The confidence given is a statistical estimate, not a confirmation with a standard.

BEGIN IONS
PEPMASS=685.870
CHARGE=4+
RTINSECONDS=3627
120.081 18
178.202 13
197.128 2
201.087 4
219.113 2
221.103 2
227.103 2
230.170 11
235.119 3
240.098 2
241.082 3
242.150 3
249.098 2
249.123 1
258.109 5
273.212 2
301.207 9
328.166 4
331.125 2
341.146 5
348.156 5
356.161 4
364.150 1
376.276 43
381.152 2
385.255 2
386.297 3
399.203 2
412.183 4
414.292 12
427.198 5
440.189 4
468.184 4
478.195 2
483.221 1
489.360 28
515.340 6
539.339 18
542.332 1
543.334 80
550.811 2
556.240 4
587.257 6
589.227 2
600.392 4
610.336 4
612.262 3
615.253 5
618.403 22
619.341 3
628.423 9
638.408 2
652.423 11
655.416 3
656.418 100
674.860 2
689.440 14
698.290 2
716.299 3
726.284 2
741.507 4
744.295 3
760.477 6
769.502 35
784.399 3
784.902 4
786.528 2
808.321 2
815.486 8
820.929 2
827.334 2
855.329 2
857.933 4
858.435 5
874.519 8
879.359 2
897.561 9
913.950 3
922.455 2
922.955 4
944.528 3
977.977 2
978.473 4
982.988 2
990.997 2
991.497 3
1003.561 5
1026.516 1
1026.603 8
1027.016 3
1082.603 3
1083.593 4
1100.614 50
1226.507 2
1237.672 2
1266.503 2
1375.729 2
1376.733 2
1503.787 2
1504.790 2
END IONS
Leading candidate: (tmt)-AIELLQEFSDQHPENAAEIK(tmt) (near certain, 99%)
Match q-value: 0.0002
Protein: Signal recognition particle subunit SRP72 (Srp72, F8VQC1)
Protein positions: 357-376
Species: Mus musculus
Neutral mass: 2739.451 Da
Annotation:
Imm-F	120.081
internal AE	201.087
internal PE	227.103
tag ion	230.170
internal HP	235.119
internal QE-H2O	240.098
internal LQ	242.150
internal QE	258.109
a1+	273.212
b1+	301.207
internal SDQ	331.125
internal PEN	341.146
internal EFS	364.150
y1+	376.276
internal DQH	381.152
a2+	386.297
internal PENA	412.183
b2+	414.292
internal SDQH	468.184
internal FSDQ	478.195
internal PENAA	483.221
y2+	489.360
a3+	515.340
b3+	543.334
y8++	550.811
y3-H2O+	600.392
y9-H2O++	610.336
internal PENAAE	612.262
y3+	618.403
y9++	619.341
a4+	628.423
b4-H2O+	638.408
b4+	656.418
y10-NH3++	674.860
y4+	689.440
a5+	741.507
y5+	760.477
b5+	769.502
y12++	784.399
y12++ iso1	784.902
b12++	820.929
y13++	857.933
y13++ iso1	858.435
y6+	874.519
b6+	897.561
y14-NH3++	913.950
y14++	922.455
y15-NH3++	977.977
y15-NH3++ iso1	978.473
b15++	990.997
b15++ iso1	991.497
y7+	1003.561
b16++	1026.516
b7+	1026.603
b16++ iso1	1027.016
y8-H2O+	1082.603
y8-NH3+	1083.593
y8+	1100.614
y9+	1237.672
b10+	1375.729
b10+ iso1	1376.733
b11+	1503.787
b11+ iso1	1504.790

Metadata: Organism: Mus musculus. Sample conditions: run type: fraction series; material: liver; genotype: Hlcs floxed; time: 24 h fasted; tmt mix: eGFP-injected control and iCre-injected Hlcs liver knockout; fraction: 2. The protease used was trypsin. Note that the data were acquired on Orbitrap Fusion Lumos with HCD fragmentation.